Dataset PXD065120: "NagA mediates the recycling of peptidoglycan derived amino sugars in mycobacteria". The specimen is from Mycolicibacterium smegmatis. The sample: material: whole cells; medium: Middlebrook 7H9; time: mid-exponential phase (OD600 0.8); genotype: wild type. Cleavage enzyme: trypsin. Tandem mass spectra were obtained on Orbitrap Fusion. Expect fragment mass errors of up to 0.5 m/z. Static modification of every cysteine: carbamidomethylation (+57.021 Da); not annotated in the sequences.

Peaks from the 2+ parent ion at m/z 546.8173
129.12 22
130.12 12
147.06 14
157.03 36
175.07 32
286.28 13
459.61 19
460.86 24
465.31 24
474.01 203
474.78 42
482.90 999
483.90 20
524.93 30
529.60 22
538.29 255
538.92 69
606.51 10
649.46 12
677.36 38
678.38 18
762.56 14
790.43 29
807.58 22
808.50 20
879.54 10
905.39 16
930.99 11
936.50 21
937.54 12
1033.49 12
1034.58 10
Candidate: RGYGTAALRK - confident, 99%
Modified residues: none | Calculated mass: 1091.6200 Da | Bonds covered: 4 of 9 | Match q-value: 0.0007 | Precursor neutral mass: 1091.620 Da | Residues whose order the peaks leave open: G2-A7
Matched peaks:
474.01 → b9 2+
677.36 → b7
790.43 → b8
936.50 → y9
678.38 → b7 isotope
147.06 → y1
937.54 → y9 isotope